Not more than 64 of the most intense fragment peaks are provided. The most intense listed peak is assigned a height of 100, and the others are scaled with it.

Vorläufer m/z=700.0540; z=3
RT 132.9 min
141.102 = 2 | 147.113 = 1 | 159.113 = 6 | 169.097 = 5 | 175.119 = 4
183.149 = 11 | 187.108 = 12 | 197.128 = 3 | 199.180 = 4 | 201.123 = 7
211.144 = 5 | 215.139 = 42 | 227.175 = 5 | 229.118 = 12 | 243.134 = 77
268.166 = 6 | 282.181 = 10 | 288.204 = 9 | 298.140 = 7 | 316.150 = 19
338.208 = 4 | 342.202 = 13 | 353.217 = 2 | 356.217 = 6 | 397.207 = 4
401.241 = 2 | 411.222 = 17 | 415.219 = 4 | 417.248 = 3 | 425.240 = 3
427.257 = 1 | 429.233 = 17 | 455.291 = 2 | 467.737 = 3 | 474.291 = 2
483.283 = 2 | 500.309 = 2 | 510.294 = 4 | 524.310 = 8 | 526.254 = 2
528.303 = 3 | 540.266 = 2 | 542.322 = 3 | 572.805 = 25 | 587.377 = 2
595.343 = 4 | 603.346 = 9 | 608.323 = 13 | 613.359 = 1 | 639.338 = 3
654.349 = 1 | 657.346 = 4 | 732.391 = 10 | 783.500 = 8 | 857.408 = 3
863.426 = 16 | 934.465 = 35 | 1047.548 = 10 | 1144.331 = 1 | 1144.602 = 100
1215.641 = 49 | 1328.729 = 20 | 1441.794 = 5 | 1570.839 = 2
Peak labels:
141.102: internal AP-CO
159.113: internal VS-CO
169.097: internal AP
175.119: y1
183.149: internal PI-CO
187.108: internal VS
199.180: internal LI-CO
201.123: internal EV-CO
211.144: internal PI
215.139: a2
227.175: internal LI
229.118: internal EV
243.134: b2
282.181: internal IAP
288.204: y2
298.140: internal EK[Carboxymethyl]-H2O
316.150: internal EK[Carboxymethyl]
338.208: internal ELI-H2O
342.202: b3
353.217: internal APIA
356.217: internal ELI
401.241: a4
411.222: b4-H2O
415.219: internal EVSV
417.248: y3
427.257: internal ELIA
429.233: b4
467.737: y7++
500.309: a5
510.294: b5-H2O
528.303: b5
572.805: y9++
603.346: y4
608.323: y10++
639.338: b6-H2O
657.346: b6
732.391: y5
863.426: y6
934.465: y7
1047.548: y8
1144.602: y9
1215.641: y10
1328.729: y11
1570.839: y13
Potential peptides: {"IEVSVELIAPIAMEK[Carboxymethyl]ELR": "fair"}
Measured neutral mass: 2097.140 Da

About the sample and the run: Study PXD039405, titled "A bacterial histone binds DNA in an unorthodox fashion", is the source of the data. The peptides result from digestion with trypsin. Fragmentation method: HCD.